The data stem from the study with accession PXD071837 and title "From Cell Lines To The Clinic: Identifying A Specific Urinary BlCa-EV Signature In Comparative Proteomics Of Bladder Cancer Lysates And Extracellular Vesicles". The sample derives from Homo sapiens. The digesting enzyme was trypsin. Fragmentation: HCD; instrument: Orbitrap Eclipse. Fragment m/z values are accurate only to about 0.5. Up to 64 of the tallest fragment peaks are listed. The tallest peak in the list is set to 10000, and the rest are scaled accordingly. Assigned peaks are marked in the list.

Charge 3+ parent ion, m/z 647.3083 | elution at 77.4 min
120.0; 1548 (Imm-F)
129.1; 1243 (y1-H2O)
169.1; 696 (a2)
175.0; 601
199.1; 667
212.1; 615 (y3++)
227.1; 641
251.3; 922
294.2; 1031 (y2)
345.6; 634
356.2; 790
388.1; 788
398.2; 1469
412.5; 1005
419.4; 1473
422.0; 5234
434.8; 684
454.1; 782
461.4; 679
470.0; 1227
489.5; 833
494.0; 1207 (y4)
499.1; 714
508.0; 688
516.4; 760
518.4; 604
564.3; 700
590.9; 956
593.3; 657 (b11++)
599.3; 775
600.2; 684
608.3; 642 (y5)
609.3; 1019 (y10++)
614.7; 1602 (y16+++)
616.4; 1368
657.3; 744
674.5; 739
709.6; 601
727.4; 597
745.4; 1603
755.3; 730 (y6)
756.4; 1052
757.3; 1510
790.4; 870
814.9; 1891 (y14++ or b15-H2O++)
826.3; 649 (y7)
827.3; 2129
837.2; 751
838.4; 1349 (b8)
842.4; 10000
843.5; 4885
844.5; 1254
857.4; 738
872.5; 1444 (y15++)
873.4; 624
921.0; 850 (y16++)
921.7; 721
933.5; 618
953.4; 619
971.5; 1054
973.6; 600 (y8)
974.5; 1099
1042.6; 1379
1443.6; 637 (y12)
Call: VPDGKPEN[Deamidated]EFAFNAEFK
Probability correct: 80%
Not ruled out: VPDGKPENEFAFN[Deamidated]AEFK [10%]
Same sequence; the site is what is uncertain.